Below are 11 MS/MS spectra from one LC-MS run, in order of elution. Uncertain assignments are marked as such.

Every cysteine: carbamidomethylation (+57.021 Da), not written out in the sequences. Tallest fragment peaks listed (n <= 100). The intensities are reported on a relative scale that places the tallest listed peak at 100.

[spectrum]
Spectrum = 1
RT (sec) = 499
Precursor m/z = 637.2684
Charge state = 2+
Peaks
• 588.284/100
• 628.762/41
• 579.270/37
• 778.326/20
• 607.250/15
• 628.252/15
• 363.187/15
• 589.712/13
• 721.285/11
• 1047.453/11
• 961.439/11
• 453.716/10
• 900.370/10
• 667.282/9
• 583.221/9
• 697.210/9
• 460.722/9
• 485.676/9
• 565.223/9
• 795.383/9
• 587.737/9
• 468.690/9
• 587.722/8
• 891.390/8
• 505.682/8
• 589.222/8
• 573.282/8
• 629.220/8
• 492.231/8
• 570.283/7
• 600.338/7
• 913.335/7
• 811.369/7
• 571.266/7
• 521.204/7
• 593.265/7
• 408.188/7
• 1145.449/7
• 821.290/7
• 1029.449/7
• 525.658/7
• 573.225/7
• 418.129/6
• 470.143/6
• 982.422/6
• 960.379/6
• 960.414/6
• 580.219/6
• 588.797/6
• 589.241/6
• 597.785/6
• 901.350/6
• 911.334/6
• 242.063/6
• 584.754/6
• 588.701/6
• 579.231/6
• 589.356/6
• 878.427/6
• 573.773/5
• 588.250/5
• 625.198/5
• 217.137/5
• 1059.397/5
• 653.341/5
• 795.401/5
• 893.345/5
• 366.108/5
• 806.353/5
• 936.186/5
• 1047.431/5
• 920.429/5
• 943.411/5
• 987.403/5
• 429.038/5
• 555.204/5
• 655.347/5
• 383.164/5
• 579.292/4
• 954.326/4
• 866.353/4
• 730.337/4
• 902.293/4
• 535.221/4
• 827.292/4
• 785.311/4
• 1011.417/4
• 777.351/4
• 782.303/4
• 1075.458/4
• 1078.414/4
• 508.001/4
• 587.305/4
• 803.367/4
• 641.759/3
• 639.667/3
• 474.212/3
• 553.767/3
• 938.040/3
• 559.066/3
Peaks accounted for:
- 363.19: y3
- 492.23: y4
- 607.25: y5
- 778.33: y7
- 891.39: y8
- 1145.45: y10
- 573.23: y10++
- 667.28: b6
- 782.30: b7
- 911.33: b8
- 474.21: y4-H2O
- 589.24: y5-H2O
- 960.41: y9-H3PO4
- 1047.45: y10-H3PO4
- 366.11: b3-NH3
- 535.22: b5-H2O
- 893.35: b8-H2O
- 1029.45: b10-H3PO4
- 555.20: b10-H2O++
- 588.28: precursor-H3PO4++
- 628.25: precursor-H2O++
- 628.76: precursor-NH3++
Rank 1: KSS[Phospho]LGNDETDK [75%]; KS[Phospho]SLGNDETDK [25%]

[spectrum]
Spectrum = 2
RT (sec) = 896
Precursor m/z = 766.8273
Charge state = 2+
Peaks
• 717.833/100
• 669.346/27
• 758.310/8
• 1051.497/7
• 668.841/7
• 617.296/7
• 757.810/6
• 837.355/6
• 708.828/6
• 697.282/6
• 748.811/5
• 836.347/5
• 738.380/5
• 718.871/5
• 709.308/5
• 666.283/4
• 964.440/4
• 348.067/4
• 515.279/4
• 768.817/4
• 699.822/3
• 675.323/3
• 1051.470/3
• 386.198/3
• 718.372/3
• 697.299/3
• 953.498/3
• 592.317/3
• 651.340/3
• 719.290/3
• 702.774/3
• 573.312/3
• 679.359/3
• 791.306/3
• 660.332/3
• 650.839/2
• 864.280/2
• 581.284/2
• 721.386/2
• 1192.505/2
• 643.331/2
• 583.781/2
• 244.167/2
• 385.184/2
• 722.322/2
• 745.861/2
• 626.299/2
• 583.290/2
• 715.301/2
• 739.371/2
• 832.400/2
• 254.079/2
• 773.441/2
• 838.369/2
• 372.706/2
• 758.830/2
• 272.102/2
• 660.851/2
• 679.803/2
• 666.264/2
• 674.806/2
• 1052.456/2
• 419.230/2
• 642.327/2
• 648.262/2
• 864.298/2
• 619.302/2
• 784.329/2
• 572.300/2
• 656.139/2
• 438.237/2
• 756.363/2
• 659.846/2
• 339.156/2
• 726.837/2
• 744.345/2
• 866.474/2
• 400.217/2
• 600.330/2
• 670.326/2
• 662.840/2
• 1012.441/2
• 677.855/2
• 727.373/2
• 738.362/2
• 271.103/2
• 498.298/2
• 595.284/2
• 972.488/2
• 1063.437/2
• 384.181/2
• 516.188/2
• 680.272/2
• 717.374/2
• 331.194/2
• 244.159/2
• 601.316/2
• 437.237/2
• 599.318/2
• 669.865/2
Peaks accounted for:
- 244.17: y2
- 331.19: y3
- 515.28: y5
- 572.30: y6
- 669.35: y7
- 836.35: y8
- 964.44: y9
- 1051.47: y10
- 666.28: y12++
- 697.30: b6
- 864.30: b7
- 400.22: y4-H2O
- 651.34: y7-H2O
- 738.38: y8-H3PO4
- 866.47: y9-H3PO4
- 953.50: y10-H3PO4
- 617.30: y12-H3PO4++
- 271.10: b3-H3PO4
- 384.18: b4-H3PO4
- 599.32: b6-H3PO4
- 680.27: b6-NH3
- 717.83: precursor-H3PO4++
- 757.81: precursor-H2O++
- 758.31: precursor-NH3++
Rank 1: SNS[Phospho]ISKS[Phospho]PGPSSPK [90%]; S[Phospho]NSISKS[Phospho]PGPSSPK [10%]
Molecular formula: C57H99N17O28P2

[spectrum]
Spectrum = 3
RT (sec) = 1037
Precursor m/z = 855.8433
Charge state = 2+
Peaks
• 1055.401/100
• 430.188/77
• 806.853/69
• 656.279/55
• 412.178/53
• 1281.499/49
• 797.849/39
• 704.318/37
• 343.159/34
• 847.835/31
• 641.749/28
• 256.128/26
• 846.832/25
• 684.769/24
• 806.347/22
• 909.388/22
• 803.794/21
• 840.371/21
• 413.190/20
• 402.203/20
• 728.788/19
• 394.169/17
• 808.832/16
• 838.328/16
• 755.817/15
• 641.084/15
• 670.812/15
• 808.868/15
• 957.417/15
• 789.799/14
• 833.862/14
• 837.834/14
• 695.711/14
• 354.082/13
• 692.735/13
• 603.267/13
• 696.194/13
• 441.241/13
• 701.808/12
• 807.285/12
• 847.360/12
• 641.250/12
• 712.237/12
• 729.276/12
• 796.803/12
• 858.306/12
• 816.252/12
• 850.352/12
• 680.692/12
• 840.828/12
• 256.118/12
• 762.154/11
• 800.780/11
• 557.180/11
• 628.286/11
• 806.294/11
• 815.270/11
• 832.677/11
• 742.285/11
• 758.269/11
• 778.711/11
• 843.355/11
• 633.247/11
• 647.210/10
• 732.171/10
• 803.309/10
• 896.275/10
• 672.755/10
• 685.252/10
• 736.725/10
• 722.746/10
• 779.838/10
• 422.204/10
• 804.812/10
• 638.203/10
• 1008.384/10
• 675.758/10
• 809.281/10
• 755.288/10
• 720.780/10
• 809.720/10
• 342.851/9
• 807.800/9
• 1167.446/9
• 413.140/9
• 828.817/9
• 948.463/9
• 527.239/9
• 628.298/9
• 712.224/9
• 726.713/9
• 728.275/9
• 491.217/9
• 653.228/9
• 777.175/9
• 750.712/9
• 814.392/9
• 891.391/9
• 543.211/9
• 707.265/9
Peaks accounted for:
- 704.32: y6
- 1055.40: y9
- 1281.50: y11
- 641.25: y11++
- 684.77: y12++
- 728.28: y13++
- 256.13: b3
- 343.16: b4
- 430.19: b5
- 527.24: b6
- 656.28: b7
- 840.37: b9
- 957.42: y9-H3PO4
- 675.76: y12-H2O++
- 755.29: y14-NH3++
- 803.31: y15-H2O++
- 412.18: b5-H2O
- 909.39: b10-H3PO4
- 628.29: a7
- 806.85: precursor-H3PO4++
- 846.83: precursor-H2O++
Rank 1: SPASSPEPSS[Phospho]PESESR [80%]; SPASSPEPS[Phospho]SPESESR [5%]

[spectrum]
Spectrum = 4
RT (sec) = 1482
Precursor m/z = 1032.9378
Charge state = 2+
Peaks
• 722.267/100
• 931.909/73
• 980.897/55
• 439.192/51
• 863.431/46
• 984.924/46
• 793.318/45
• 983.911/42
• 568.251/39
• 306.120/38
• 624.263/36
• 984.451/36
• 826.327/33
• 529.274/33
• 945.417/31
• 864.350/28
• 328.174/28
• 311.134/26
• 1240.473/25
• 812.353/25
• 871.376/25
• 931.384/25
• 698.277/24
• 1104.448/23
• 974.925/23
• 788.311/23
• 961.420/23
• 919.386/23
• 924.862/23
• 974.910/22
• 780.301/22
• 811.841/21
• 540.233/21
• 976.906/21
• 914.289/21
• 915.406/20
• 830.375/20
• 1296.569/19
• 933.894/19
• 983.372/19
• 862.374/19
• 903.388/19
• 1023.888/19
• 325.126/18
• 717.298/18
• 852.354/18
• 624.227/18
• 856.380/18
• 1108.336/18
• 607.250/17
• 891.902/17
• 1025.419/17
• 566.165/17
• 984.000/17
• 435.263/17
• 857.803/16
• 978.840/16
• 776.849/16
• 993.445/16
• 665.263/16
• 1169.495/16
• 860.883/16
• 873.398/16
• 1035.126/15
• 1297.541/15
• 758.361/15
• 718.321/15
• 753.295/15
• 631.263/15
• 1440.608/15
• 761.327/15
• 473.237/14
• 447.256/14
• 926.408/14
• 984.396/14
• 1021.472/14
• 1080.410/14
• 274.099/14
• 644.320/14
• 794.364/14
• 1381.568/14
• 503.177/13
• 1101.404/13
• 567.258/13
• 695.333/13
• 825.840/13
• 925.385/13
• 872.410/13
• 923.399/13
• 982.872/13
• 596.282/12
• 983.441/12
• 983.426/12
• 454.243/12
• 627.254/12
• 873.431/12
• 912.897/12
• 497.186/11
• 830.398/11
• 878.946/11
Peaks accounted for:
- 529.27: y4
- 793.32: y6
- 864.35: y7
- 961.42: y8
- 871.38: y16++
- 607.25: b6
- 722.27: b7
- 1104.45: b11
- 863.43: y8-H3PO4
- 1440.61: y13-H2O
- 862.37: y16-H2O++
- 931.38: y17-NH3++
- 306.12: b3-H2O
Rank 1: GEHPEGDPGEVPAPS[Phospho]PQER [90%]
Molecular formula: C83H126N25O35P

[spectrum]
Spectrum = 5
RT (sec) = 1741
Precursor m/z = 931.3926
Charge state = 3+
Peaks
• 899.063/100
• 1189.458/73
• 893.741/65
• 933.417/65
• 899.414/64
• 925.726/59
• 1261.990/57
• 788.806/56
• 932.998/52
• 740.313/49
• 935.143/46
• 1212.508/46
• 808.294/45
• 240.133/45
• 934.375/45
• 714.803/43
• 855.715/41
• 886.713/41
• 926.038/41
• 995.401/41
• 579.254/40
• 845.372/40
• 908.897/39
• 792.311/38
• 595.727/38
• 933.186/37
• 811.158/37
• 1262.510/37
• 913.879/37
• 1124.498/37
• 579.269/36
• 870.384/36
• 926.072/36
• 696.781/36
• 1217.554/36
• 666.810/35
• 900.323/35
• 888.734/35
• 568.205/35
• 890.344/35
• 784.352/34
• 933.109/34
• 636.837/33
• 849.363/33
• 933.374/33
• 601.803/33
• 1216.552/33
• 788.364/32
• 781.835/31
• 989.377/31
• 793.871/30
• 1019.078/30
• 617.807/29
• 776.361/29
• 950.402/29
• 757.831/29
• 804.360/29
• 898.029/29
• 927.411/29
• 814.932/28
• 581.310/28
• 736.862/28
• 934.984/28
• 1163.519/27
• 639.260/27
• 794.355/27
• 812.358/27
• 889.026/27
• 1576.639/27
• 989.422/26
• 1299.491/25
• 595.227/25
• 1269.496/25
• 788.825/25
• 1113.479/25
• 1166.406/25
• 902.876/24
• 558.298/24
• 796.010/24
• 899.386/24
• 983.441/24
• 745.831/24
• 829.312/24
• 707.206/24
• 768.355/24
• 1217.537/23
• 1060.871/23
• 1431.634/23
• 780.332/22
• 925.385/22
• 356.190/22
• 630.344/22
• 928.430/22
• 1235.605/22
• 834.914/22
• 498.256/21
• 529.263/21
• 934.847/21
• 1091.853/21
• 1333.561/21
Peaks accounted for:
- 568.21: y4
- 1189.46: y9
- 595.23: y9++
- 1576.64: y13
- 788.83: y13++
- 845.37: y14++
- 989.42: b8
- 1216.55: b10
- 1431.63: b12
- 950.40: y16-NH3++
- 240.13: b2-H2O
- 757.83: b13-H2O++
- 925.39: precursor-H2O+++
- 925.73: precursor-NH3+++
- 1217.55: b10 iso1
Rank 1: KECEEEAINIQSTAPEEEHES[Phospho]PR [90%]
Molecular formula: C110H175N32O49PS

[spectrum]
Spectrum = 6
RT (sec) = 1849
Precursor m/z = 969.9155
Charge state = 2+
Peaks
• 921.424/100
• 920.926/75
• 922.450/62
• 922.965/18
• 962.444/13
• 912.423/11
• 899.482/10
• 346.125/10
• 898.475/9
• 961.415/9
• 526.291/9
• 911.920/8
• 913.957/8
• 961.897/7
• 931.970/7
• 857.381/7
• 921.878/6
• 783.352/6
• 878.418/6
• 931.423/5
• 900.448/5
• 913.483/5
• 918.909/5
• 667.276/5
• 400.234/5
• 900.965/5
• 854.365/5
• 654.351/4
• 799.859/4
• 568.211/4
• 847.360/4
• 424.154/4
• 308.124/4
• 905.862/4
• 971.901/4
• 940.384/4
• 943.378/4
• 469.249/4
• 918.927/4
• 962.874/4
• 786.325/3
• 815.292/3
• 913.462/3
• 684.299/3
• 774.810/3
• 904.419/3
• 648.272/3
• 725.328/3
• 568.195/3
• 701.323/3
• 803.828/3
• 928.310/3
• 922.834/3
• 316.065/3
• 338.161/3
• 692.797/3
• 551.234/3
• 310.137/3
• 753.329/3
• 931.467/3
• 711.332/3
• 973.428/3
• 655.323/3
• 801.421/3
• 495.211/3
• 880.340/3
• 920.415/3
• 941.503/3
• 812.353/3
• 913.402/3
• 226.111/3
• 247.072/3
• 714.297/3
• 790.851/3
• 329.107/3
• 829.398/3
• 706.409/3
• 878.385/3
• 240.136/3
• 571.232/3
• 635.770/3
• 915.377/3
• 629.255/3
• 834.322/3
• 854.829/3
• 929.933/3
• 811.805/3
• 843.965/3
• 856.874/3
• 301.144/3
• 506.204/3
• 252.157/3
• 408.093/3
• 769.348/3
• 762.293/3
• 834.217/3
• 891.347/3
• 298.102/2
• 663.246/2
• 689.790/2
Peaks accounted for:
- 526.29: y4
- 654.35: y5
- 801.42: y6
- 898.48: y7
- 905.86: y16++
- 667.28: y12-NH3++
- 774.81: y14-H2O++
- 856.87: y16-H3PO4++
- 571.23: b5-H2O
- 943.38: b10-H3PO4
- 783.35: b15-H3PO4++
- 920.93: precursor-H3PO4++
- 346.13: int EES
- 899.48: y7 iso1
- 921.42: precursor-H3PO4++ iso1
Rank 1: KDEESGGGS[Phospho]NPFQHLEK [70%]; KDEES[Phospho]GGGSNPFQHLEK [20%]

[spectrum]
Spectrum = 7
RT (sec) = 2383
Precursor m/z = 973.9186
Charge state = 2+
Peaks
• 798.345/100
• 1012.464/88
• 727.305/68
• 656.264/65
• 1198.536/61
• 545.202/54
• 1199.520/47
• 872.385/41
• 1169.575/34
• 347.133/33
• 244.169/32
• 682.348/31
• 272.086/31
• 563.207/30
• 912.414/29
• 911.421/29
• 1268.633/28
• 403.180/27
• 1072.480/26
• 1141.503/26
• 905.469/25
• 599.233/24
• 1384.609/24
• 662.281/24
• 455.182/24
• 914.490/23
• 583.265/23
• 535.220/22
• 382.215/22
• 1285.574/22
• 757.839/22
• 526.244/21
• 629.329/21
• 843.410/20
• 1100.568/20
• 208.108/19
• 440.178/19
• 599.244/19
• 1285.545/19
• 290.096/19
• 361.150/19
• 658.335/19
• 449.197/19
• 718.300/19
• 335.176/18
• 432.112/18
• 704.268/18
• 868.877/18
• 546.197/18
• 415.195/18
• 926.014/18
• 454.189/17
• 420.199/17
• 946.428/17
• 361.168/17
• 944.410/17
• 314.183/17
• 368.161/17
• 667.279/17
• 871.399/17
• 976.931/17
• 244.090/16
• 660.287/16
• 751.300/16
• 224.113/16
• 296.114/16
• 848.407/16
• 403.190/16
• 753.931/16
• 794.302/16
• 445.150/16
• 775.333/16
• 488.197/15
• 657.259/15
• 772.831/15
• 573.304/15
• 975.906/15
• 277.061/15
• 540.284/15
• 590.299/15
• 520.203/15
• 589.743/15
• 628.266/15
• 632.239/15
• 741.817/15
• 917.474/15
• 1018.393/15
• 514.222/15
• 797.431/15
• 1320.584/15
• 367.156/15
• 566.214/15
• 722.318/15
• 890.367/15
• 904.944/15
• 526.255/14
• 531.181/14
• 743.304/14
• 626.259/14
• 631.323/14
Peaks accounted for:
- 244.17: y2
- 599.24: y5
- 656.26: y6
- 727.31: y7
- 798.35: y8
- 911.42: y9
- 1012.46: y10
- 1141.50: y11
- 1198.54: y12
- 1285.57: y13
- 1384.61: y14
- 772.83: y15++
- 290.10: b3
- 403.18: b4
- 563.21: b5
- 662.28: b6
- 629.33: y7-H3PO4
- 914.49: y10-H3PO4
- 1100.57: y12-H3PO4
- 272.09: b3-H2O
- 545.20: b5-H2O
- 535.22: a5
- 361.15: int SLC
Rank 1: DSSLCVSGETLAAGTSS[Phospho]PK [85%]; DSSLCVSGETLAAGTS[Phospho]SPK [10%]
Molecular formula: C75H128N21O35PS

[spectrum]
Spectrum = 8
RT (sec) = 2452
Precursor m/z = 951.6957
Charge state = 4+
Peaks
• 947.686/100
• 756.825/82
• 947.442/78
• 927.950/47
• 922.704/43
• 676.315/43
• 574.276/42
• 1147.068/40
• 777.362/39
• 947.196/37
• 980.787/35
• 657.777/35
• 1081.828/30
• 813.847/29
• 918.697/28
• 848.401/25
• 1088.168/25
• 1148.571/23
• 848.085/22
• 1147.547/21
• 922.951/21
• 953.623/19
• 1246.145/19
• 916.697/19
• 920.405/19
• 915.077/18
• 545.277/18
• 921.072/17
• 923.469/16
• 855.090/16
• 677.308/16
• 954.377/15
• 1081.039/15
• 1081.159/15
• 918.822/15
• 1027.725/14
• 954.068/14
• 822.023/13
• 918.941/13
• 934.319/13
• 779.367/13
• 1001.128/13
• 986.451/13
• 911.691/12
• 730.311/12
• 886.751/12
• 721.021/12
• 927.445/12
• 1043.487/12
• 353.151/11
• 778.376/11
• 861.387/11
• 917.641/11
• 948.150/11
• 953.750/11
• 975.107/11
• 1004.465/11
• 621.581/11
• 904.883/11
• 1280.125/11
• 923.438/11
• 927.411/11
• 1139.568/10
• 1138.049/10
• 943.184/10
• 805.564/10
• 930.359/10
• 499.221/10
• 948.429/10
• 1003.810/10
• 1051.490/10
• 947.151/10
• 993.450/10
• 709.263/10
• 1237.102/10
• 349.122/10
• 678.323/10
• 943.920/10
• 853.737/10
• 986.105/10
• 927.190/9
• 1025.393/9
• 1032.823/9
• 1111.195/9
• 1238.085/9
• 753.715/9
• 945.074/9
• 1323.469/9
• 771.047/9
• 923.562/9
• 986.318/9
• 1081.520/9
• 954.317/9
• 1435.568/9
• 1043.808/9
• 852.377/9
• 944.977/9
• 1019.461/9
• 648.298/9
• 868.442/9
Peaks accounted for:
- 545.28: y5
- 676.32: y6
- 777.36: y7
- 848.40: y8
- 1147.55: y11
- 574.28: y11++
- 657.78: y12++
- 756.83: y14++
- 813.85: y15++
- 353.15: b3
- 1043.49: b30+++
- 861.39: y16-H2O++
- 1019.46: y19-H2O++
- 922.95: b18-H2O++
- 923.44: b18-NH3++
- 1138.05: b22-NH3++
- 1237.10: b24-NH3++
- 1280.13: b25-H3PO4++
- 927.19: precursor-H3PO4++++
- 947.20: precursor-H2O++++
- 947.44: precursor-NH3++++
- 927.45: precursor-H3PO4++++ iso1
- 947.69: precursor-NH3++++ iso1
Rank 1: QHSNPGHAGPFPVVSVHNTTINPTS[Phospho]PTTATMANANR [85%]
Molecular formula: C158H248N51O55PS

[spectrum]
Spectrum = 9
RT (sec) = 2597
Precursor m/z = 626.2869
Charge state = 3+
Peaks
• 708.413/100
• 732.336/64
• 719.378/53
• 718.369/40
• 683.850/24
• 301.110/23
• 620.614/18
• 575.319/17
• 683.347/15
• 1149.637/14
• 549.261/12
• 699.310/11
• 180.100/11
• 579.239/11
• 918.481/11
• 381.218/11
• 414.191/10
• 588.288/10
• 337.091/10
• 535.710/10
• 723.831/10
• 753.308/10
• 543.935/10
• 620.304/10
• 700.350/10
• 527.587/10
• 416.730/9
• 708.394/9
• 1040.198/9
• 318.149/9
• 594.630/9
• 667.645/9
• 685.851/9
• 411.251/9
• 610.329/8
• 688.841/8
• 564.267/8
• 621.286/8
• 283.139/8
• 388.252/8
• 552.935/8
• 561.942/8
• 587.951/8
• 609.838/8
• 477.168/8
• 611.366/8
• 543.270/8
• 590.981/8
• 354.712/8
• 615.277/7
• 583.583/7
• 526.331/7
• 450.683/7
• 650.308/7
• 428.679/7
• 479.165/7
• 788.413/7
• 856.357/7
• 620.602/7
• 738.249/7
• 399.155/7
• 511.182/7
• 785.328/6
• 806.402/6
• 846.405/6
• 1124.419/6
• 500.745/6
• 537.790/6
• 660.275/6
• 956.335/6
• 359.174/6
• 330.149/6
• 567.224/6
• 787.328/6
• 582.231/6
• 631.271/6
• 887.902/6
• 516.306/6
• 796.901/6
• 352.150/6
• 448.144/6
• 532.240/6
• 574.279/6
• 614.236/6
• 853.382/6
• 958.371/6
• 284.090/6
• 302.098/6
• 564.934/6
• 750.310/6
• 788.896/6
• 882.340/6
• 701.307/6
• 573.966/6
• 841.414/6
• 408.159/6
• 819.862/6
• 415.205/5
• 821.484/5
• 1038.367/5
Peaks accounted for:
- 411.25: y3
- 611.37: y5
- 708.41: y6
- 354.71: y6++
- 821.48: y7
- 1149.64: y11
- 575.32: y11++
- 732.34: y13++
- 788.90: y14++
- 564.27: y15+++
- 587.95: y16+++
- 301.11: b3
- 414.19: b4
- 609.84: y12-H3PO4++
- 650.31: y12-NH3++
- 683.35: y13-H3PO4++
- 723.83: y13-NH3++
- 796.90: y15-H3PO4++
- 284.09: b3-NH3
- 1038.37: b10-H2O
- 620.61: precursor-NH3+++
- 588.29: y16+++ iso1
- 683.85: y13-H3PO4++ iso1
Rank 1: DANIM[Oxidation]S[Phospho]PGSSLPSLHVR [99%]
Molecular formula: C75H126N23O29PS

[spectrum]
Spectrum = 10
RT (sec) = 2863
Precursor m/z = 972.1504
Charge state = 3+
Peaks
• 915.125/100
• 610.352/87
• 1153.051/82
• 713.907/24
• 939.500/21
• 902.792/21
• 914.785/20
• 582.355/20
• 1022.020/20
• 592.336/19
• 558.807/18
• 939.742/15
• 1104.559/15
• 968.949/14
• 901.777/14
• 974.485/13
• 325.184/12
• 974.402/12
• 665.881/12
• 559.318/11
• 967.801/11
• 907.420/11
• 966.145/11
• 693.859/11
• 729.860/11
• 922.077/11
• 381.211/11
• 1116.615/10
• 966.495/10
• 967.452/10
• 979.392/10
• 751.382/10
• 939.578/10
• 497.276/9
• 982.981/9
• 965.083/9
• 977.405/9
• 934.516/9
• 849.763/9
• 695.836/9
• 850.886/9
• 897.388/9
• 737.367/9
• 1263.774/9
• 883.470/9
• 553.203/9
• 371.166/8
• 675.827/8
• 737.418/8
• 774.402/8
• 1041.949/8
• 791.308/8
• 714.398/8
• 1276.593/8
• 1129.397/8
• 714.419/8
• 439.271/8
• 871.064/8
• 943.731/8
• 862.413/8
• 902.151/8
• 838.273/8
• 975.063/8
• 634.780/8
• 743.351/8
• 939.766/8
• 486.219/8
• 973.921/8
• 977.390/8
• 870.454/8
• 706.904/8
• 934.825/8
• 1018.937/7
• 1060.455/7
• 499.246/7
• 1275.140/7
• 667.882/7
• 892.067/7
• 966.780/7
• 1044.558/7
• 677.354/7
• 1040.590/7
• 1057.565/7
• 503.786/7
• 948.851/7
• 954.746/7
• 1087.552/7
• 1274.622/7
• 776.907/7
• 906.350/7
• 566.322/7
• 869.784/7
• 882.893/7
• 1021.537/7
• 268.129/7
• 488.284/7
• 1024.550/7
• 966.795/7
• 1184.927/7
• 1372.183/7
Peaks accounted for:
- 1116.62: y10
- 558.81: y10++
- 1153.05: y21++
- 914.79: y25+++
- 497.28: b5
- 610.35: b6
- 592.34: b6-H2O
- 582.36: a6
- 939.50: precursor-H3PO4+++
- 966.15: precursor-H2O+++
- 966.50: precursor-NH3+++
- 325.18: int PVQ
Rank 1: ATPVQLPSPPCTSS[Phospho]PVVPSHPPVQQVK [40%]; ATPVQLPSPPCTS[Phospho]SPVVPSHPPVQQVK [10%]; ATPVQLPS[Phospho]PPCTSSPVVPSHPPVQQVK [5%]

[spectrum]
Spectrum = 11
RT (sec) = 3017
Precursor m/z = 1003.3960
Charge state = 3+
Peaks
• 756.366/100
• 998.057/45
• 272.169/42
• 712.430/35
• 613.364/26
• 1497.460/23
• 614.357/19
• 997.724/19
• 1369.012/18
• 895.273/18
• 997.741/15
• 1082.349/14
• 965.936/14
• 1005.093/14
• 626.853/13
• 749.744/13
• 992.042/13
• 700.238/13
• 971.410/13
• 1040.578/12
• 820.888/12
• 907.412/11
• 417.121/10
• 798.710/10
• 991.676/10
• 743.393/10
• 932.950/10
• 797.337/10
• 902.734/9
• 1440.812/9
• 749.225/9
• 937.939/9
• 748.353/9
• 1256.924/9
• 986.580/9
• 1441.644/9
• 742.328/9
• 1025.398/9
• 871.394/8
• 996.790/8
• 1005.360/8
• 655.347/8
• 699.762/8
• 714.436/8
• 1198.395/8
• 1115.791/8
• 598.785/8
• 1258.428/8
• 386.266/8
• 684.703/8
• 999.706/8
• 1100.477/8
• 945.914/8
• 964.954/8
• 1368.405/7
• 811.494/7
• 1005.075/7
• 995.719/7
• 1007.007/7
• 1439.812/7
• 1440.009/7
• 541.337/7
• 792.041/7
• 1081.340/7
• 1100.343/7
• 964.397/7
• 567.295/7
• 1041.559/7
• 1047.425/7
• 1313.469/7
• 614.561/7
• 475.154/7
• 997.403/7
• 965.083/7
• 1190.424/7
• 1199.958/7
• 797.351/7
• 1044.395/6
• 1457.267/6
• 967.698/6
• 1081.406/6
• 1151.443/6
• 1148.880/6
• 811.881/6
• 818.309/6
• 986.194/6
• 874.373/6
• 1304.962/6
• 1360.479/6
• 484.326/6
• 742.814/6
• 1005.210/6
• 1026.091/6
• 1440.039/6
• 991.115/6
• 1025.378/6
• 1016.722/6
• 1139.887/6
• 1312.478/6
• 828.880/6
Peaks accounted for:
- 272.17: y2
- 613.36: y5
- 712.43: y6
- 811.49: y7
- 1040.58: y9
- 756.37: y14++
- 820.89: y15++
- 895.27: b8
- 1081.34: b10
- 1368.41: b13
- 684.70: b13++
- 1497.46: b14
- 749.23: b14++
- 1148.88: b22++
- 1198.40: b23++
- 1312.48: b25++
- 1369.01: b26++
- 811.88: y15-H2O++
- 700.24: b14-H3PO4++
- 1139.89: b22-H2O++
- 1360.48: b26-NH3++
- 997.40: precursor-H2O+++
- 997.72: precursor-NH3+++
- 417.12: int EDGD
- 997.74: precursor-H2O+++ iso1
- 998.06: precursor-NH3+++ iso1
Rank 1: HS[Phospho]TSGTDEGEDGDEPDDGSNDVVDLLPR [30%]; HSTS[Phospho]GTDEGEDGDEPDDGSNDVVDLLPR [30%]; HSTSGT[Phospho]DEGEDGDEPDDGSNDVVDLLPR [15%]; HST[Phospho]SGTDEGEDGDEPDDGSNDVVDLLPR [10%]

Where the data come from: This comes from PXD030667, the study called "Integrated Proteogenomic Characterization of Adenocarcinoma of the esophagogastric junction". Sample species: Homo sapiens. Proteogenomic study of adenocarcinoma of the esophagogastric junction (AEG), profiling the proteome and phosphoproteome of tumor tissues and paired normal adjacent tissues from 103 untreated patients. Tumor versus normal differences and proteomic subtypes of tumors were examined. Protein cleavage by trypsin. Which instrument? autoflex.